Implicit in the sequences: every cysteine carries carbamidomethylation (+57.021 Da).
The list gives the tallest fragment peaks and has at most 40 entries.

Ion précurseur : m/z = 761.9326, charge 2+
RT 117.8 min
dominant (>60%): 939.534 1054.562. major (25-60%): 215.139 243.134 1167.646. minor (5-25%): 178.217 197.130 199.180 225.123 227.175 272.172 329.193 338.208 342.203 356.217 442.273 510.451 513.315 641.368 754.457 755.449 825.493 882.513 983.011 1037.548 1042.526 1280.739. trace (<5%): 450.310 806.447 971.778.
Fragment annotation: 1054.562 is y11 | 939.534 is y10 | 243.134 is b2 | 215.139 is a2 | 1167.646 is y12 | 329.193 is y3 | 356.217 is b3 | 754.457 is y7 | 882.513 is y9 | 225.123 is b2-H2O | 513.315 is y5 | 199.180 is int LL-CO | 641.368 is y6 | 1280.739 is y13 | 338.208 is b3-H2O | 825.493 is y8 | 227.175 is int LL | 342.203 is int LLD | 272.172 is y2 | 442.273 is y4
Candidates:
1. ELLLDGGALQALGPR [high, 99%]
PTMs: none | Monoisotopic mass: 1521.8515 Da | Matched intensity: 88% | Backbone bonds with an ion: 12 of 14 | Protein match: Chondroadherin-like protein (CHADL, Q6NUI6) | Measured neutral mass: 1521.851 Da

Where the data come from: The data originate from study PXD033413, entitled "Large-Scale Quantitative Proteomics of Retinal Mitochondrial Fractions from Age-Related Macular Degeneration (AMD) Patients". Sample species: Homo sapiens. The sample: material: retinal pigment epithelium, organelle-enriched fraction; clinical group: no AMD (Minnesota Grading System stage 1). The peptides result from digestion with trypsin. Mass spectrometer used: Orbitrap Fusion Lumos.